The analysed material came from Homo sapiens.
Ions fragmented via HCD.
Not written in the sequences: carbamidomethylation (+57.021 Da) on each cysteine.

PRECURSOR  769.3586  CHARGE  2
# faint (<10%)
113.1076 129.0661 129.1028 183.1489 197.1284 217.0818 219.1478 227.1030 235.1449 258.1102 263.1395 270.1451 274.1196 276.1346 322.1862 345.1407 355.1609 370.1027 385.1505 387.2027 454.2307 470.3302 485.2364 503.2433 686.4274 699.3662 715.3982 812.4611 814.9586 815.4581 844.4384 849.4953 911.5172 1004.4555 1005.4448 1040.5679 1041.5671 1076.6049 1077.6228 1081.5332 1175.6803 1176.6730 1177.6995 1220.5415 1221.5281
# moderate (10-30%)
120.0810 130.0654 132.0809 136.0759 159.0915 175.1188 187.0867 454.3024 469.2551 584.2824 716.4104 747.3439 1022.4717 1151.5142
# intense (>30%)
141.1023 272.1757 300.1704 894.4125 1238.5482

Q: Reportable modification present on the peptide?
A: No, none.

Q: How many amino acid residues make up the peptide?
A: Number of residues: 11.

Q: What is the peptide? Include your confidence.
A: LWSEQFYDFFR, 99%

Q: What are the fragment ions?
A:
m/z 1238.5482: y9
m/z 272.1757: a2
m/z 894.4125: y6
m/z 300.1704: b2
m/z 1022.4717: y7
m/z 747.3439: y5
m/z 469.2551: y3
m/z 159.0915: Imm-W
m/z 120.0810: Imm-F
m/z 1151.5142: y8
m/z 175.1188: y1
m/z 584.2824: y4
m/z 136.0759: Imm-Y
m/z 1005.4448: y7-NH3
m/z 322.1862: y2
m/z 345.1407: int. SEQ
m/z 1220.5415: y9-H2O
m/z 1221.5281: y9-NH3
m/z 217.0818: int. SE
m/z 274.1196: int. WS
m/z 387.2027: b3
m/z 1004.4555: y7-H2O
m/z 276.1346: int. QF
m/z 258.1102: int. EQ

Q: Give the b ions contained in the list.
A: b2 and b3.

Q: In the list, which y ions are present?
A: y1, y2, y3, y4, y5, y6, y7, y8 and y9.

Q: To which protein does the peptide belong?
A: Calcium-binding protein 39 (CAB39, Q9Y376), residues 161 to 171.

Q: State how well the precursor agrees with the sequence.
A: theoretical_mz=769.3592; error=-0.7 ppm.